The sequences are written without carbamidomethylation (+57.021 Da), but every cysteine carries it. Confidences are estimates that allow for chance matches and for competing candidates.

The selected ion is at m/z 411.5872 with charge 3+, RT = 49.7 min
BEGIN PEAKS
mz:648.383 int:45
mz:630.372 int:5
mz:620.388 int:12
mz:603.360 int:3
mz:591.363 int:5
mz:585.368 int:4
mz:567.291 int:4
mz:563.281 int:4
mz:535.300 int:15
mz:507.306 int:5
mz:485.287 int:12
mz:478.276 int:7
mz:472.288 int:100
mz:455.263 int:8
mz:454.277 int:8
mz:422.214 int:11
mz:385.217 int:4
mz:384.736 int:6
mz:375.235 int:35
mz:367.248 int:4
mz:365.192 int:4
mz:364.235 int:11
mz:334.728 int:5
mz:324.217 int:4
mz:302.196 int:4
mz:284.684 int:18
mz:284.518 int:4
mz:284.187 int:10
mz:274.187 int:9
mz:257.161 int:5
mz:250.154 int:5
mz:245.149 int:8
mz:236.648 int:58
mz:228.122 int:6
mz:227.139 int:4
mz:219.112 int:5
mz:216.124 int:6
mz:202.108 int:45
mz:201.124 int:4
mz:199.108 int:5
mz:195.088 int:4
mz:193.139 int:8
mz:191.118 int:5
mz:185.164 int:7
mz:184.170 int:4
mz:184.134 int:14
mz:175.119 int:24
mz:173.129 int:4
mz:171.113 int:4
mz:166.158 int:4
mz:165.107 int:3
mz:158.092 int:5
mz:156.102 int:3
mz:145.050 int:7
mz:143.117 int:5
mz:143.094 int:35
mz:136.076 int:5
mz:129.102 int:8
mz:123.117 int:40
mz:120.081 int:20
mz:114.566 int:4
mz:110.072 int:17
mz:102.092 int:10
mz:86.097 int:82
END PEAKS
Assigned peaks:
- y1+, 175.119
- y2+, 274.187
- y3+, 375.235
- y4+, 472.288
- y4++, 236.648
- y5+, 585.368
- b3+, 364.235
- b5+, 478.276
- b6+, 591.363
- b7+, 648.383
- y1-NH3+, 158.092
- y2-NH3+, 257.161
- y4-H2O+, 454.277
- y4-NH3+, 455.263
- y5-H2O++, 284.187
- b7-H2O+, 630.372
- a7+, 620.388
- int. GL-CO, 143.117
- int. GL, 171.113
- int. TV-CO, 173.129
- int. HG, 195.088
- int. PT, 199.108
- int. TV, 201.124
- int. LHGG, 365.192
- imm(L/I), 86.097
- imm(H), 110.072
Candidates, best first: {"ILHGGLGIPTVR": 0.99}
Molecular formula: C56H97N17O14
Monoisotopic mass: 1231.7401 Da
Precursor error: -0.3 ppm
Explained intensity: 57%
Bonds covered: 8 of 11
Organism: Ectocarpus siliculosus

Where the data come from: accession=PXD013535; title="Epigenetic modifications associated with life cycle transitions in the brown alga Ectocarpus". Sample organism: Ectocarpus siliculosus. Sample conditions: strain: Ec32; material: histones from isolated nuclei; extract: acid-extracted histones, SDS-PAGE gel band, protease digest. Enzyme: trypsin. The measurements used Q Exactive HF-X as the mass spectrometer and HCD for fragmentation.